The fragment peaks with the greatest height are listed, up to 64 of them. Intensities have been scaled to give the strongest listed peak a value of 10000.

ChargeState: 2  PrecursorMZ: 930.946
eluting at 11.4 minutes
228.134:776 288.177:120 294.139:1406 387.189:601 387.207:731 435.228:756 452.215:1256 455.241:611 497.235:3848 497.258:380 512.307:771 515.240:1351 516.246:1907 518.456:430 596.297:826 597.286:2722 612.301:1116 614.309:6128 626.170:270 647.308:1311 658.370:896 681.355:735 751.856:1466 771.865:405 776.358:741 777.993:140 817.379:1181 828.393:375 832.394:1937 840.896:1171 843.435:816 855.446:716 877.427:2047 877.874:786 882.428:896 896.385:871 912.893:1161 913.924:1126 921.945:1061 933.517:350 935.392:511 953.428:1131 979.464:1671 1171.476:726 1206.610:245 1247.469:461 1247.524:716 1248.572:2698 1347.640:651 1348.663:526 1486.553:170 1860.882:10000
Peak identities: 435.228 = y3, 647.308 = y5, 832.394 = y7, 979.464 = y8, 817.379 = y15++, 228.134 = b2, 515.240 = b5, 614.309 = b6, 882.428 = b9, 497.235 = b5-H2O, 596.297 = b6-H2O, 921.945 = prec-H2O++, 1860.882 = prec
Peptide call: [Carbamidomethyl]-GLGTEVPGNFQGPDPYR (35%); else something unlisted (65%)

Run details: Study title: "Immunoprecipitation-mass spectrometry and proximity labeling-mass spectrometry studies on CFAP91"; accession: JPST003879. The sample derives from Mus musculus. Sample details: method: nanoLC-MS/MS, timsTOF Pro. Digestion protease: trypsin.